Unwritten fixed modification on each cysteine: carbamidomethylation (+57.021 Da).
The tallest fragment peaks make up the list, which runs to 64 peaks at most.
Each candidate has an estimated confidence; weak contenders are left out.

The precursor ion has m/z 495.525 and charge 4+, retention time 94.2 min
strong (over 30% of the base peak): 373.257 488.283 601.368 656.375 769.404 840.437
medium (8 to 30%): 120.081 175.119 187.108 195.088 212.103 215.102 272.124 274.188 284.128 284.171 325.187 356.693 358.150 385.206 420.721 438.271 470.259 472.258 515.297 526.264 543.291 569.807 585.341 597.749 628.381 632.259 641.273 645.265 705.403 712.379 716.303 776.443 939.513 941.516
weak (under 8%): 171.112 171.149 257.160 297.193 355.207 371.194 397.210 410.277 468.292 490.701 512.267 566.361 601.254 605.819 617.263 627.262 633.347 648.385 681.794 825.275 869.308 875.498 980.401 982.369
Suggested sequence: IPNIFAIGDVVAGPM(ox)LAHK, 0.99
Molecular formula: C91H147N23O24S | Calculated monoisotopic mass: 1978.0710 Da | Backbone bonds with an ion: 13 of 18 | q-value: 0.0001 | Taxon: Rattus norvegicus | Measured neutral mass: 1978.071 Da | Order taken from the database: I1-N3, G8-D9, P14-M15, H18-K19
Interpreted peaks: 120.08 -> imm F; 272.12 -> int GDV; 284.17 -> y(2); 297.19 -> a(3); 325.19 -> b(3); 355.21 -> y(3); 356.69 -> y(6)++; 371.19 -> int GDVV; 385.21 -> y(7)++; 410.28 -> a(4); 420.72 -> y(8)++; 438.27 -> b(4); 468.29 -> y(4); 470.26 -> y(9)++; 472.26 -> int PNIF; 543.29 -> int PNIFA; 585.34 -> b(5); 605.82 -> y(12)++; 628.38 -> a(6); 648.39 -> y(6)-CH4SO; 656.38 -> b(6); 705.40 -> y(7)-CH4SO; 712.38 -> y(6); 769.40 -> y(7); 776.44 -> y(8)-CH4SO; 840.44 -> y(8); 939.51 -> y(9); 941.52 -> b(9)

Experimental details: organism=Rattus norvegicus. Protease: trypsin. Acquisition: HCD on Orbitrap Exploris 480.